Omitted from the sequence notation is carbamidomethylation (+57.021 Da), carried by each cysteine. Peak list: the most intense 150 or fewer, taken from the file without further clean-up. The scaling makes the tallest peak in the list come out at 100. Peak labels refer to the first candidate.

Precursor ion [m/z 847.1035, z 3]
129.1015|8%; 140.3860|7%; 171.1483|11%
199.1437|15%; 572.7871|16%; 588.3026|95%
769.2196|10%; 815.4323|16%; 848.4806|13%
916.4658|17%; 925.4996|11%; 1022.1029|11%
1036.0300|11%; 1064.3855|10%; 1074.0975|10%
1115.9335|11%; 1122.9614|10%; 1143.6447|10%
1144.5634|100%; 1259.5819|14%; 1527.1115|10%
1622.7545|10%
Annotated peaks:
y5 588.30
y7 815.43
y8 916.47
y10 1144.56
y10²⁺ 572.79
y11 1259.58
b2 199.14
b10 925.50
y1-H2O 129.10
a2 171.15
What it could be:
#1 VVEPSSIAAAIELDPMTNLPESQK (0.90)
Elemental formula: C110H183N27O39S; Matched intensity: 71%; Source protein: Uncharacterized protein LOC113496067 (LOC113496067, A0A7E5VRR3); Organism: Trichoplusia ni; Order taken from the database: E3-A10, I11-L13, P15-M16, N18-L19, P20-K24

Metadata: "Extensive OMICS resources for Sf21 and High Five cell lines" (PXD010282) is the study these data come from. The study covers Spodoptera frugiperda and Trichoplusia ni. Sample details: strain: High Five; material: cells; extract: tryptic peptides, high pH reversed-phase prefractionated; method: MaxQuant Andromeda peak list, HCD FTMS. The protease here was trypsin. Fragments with a clear isotope pattern were recalculated as singly charged ions.